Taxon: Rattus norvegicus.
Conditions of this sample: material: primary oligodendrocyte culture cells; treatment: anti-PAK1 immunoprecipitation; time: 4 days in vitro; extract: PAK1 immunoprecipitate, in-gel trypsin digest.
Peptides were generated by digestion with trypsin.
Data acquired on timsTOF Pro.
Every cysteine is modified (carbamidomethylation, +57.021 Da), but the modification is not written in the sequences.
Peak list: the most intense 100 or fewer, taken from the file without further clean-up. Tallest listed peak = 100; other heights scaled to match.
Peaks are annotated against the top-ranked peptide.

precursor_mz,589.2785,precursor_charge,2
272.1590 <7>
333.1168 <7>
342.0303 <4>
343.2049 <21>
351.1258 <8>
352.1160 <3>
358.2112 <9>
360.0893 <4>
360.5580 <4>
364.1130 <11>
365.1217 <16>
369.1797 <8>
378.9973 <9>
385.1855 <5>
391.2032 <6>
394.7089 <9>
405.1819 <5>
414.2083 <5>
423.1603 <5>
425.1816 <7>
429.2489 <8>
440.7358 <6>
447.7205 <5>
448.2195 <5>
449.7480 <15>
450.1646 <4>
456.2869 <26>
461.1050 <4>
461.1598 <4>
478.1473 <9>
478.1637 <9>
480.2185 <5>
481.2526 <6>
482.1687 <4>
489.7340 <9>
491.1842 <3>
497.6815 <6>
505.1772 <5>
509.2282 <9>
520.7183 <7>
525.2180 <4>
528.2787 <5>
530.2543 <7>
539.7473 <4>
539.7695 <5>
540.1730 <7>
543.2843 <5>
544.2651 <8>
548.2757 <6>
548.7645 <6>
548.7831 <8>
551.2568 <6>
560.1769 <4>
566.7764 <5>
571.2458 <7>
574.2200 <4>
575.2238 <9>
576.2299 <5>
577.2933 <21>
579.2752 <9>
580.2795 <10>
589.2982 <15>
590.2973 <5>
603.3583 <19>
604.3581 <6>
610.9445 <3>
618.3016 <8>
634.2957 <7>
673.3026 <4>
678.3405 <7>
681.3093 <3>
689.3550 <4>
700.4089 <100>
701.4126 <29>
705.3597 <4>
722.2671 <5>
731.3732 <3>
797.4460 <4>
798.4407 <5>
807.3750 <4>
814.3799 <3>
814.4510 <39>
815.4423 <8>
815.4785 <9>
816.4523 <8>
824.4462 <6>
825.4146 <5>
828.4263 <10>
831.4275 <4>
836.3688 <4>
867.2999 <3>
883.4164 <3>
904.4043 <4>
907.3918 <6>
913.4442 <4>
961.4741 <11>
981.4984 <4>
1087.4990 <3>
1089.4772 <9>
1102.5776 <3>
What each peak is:
mz,ion
700.4089,y6
814.4510,y7
701.4126,y6 13C
456.2869,y4
343.2049,y3
603.3583,y5
364.1130,b3
961.4741,y8
580.2795,precursor-H2O^2
478.1637,b4
575.2238,b5
358.2112,int(PFL)
429.2489,int(PFLA)
530.2543,y9-NH3^2
481.2526,y8^2
604.3581,y5 13C
576.2299,b5 13C
722.2671,b6
450.1646,a4
797.4460,y7-NH3
ID: TDM[+15.9949]NPFLAPR
Reliability: very strong, 99%
Modifications: oxidation on M3 | Elemental formula: C51H80N14O16S | Theoretical neutral mass: 1176.5597 Da | Precursor error: -14.7 ppm | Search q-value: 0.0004 | Stretches of unproven order: T1-D2, A8-R10